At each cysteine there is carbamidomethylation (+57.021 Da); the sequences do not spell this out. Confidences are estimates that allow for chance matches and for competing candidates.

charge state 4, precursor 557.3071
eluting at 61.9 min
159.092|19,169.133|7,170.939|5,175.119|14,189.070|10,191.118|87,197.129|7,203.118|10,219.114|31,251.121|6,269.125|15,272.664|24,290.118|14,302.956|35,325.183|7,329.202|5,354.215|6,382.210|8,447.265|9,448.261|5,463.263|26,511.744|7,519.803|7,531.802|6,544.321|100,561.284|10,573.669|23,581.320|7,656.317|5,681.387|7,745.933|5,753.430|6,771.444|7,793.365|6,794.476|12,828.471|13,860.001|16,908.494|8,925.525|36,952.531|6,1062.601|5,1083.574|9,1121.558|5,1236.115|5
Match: AFMGTPVQKLDLPGNLPGSKR
Probability correct: 99%
Not ruled out: none
Modifications: none
Formula: C99H164N28O28S
Theoretical neutral mass: 2225.1991 Da
Matched intensity: 72%
Backbone bonds with an ion: 10 of 20
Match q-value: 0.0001
Precursor neutral mass: 2225.199 Da
Stretches of unproven order: A1-F2, M3-T5, P6-D11, G18-K20
Ions assigned:
y5	544.321
a2	191.118
y9	925.525
b2	219.114
y9++	463.263
y5++	272.664
y16+++	573.669
y16++	860.001
int(PGN)	269.125
int(MGT)	290.118
y1	175.119
y8	828.471
int(MG)	189.070
y4	447.265
int(LPGN)	382.210
y9-NH3	908.494
y10++	519.803
y7	771.444
int(PV-CO)	169.133
int(PV)	197.129
y7-H2O	753.430
y6++	329.202

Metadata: Sample species: Homo sapiens. The digest was prepared with trypsin. Peptides were fragmented with HCD and the spectra were recorded on Q Exactive HF.